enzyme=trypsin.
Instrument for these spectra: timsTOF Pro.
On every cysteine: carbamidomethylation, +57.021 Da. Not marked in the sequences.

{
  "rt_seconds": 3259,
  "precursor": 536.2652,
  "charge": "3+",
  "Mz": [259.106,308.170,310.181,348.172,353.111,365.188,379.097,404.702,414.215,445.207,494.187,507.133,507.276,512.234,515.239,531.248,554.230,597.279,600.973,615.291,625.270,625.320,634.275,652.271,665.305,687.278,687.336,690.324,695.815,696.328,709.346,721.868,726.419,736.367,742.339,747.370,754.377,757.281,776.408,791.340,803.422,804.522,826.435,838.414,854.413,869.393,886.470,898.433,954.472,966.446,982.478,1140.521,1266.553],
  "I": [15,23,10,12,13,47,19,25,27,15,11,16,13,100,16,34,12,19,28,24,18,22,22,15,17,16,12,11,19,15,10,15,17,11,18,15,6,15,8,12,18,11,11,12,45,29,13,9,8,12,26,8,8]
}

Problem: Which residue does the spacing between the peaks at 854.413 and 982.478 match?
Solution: The gap is 128.065, which matches glutamine (Q), residue mass 128.059.

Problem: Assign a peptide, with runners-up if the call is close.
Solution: INIHNDFQLSDYK
Reliability: 99%

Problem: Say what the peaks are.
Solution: 512.234 is y4 | 854.413 is b7 | 982.478 is b8 | 625.320 is y5 | 625.270 is y10-NH3++ | 747.370 is y12++ | 690.324 is y11++ | 310.181 is y2 | 954.472 is a8 | 1266.553 is y10

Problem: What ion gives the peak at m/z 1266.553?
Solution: m/z 1266.553 represents y10, namely the last 10 residues (HNDFQLSDYK), charge 1+.

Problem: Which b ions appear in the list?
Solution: b7 and b8.